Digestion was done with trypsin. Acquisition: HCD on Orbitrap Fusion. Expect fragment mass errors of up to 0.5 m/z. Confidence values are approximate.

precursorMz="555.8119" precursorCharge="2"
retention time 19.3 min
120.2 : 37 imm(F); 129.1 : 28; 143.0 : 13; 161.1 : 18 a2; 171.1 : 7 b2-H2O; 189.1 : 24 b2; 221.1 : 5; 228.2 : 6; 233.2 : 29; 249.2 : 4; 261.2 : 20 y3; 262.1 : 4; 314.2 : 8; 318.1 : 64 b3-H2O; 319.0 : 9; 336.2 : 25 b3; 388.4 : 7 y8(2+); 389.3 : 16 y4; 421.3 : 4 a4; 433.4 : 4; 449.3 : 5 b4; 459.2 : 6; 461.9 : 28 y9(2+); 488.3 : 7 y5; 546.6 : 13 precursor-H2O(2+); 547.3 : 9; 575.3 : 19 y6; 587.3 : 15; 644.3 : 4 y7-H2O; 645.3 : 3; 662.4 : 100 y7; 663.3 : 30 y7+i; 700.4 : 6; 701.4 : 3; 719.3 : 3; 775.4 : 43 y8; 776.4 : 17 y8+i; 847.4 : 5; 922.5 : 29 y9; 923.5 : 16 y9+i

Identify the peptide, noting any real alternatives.
STFISSVKGKG (prob. 99%)

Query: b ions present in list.
b2, b3 and b4.

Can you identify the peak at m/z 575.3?
The ion observed at m/z 575.3 is y6. It represents the last 6 residues (SVKGKG), charge 1+.